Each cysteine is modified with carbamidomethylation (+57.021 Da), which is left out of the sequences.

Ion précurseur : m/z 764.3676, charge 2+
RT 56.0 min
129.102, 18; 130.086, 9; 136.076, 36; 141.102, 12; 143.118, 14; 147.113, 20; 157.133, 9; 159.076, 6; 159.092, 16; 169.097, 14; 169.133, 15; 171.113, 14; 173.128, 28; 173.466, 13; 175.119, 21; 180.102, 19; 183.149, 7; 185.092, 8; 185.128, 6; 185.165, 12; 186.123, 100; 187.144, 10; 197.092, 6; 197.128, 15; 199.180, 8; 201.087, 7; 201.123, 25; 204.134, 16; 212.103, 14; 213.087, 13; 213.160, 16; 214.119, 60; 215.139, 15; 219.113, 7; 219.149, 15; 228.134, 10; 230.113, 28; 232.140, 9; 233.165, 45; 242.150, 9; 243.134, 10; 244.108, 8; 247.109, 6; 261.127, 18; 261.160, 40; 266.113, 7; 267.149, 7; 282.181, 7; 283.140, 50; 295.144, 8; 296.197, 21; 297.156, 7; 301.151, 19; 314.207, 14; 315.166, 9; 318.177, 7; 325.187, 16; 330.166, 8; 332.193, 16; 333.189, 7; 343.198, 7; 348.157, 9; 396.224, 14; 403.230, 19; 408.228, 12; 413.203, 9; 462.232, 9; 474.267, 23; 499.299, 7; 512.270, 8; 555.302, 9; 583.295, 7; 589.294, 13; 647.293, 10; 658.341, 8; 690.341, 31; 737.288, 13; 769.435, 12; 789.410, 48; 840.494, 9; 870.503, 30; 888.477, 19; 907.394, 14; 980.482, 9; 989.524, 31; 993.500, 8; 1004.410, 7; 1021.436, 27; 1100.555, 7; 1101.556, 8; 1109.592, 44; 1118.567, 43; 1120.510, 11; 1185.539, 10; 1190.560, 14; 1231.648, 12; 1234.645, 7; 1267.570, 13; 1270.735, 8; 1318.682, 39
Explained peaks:
y1+	175.119
a2+	233.165
b2+	261.160
y3+	333.189
b3+	408.228
y4+	462.232
y6+	737.288
y8+	907.394
y9-NH3+	1004.410
y9+	1021.436
y10+	1120.510
y11+	1267.570
Assignment: IFFVNGLCDESAR, 90%
PTMs: only the fixed ones
Formula: C67H102N18O21S
Calculated mass: 1526.7188 Da
Matched intensity: 13%
Cleavages seen: 8 of 12
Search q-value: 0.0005
Measured neutral mass: 1526.721 Da
Residues whose order the peaks leave open: I1-F2, G6-L7, C8-D9, S11-A12

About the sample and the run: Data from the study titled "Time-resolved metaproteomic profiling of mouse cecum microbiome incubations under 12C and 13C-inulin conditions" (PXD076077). The digest was prepared with trypsin. Fragmentation: HCD; instrument: Orbitrap Fusion.